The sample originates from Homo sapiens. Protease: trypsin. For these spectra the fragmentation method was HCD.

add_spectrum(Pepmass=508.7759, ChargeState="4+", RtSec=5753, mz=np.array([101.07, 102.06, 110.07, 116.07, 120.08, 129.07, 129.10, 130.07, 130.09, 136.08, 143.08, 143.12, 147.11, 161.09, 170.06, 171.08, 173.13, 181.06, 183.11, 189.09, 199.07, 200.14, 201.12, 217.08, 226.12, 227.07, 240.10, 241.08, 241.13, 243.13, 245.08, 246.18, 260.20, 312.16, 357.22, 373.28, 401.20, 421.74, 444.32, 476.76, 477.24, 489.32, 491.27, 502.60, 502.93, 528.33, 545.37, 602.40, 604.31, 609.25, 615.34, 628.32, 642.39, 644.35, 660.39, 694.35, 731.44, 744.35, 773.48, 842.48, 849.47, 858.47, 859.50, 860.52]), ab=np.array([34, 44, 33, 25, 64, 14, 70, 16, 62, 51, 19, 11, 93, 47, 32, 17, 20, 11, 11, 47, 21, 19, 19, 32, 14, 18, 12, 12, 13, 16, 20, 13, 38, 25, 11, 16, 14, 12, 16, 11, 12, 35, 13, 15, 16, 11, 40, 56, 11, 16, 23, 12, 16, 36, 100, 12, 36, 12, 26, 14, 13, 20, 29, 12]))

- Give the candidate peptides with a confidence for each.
    TSEEERISLQQELSRVK	99%

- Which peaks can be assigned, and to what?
  y1 (147.11), y1-H2O (129.10), y1-NH3 (130.09), y5 (602.40), b2 (189.09), a2 (161.09), imm. E (102.06), y16 3+ (644.35), y6 (731.44), y4 (489.32), imm. Q (101.07), y7 (859.50), y15 3+ (615.34), b2-H2O (171.08), y7-NH3 (842.48), y2 (246.18), y14-NH3 2+ (849.47), y7-NH3 2+ (421.74), y6-H2O 2+ (357.22)

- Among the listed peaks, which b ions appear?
  b2.

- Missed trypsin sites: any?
  No cut occurred after R6 and R15, so the count is 2.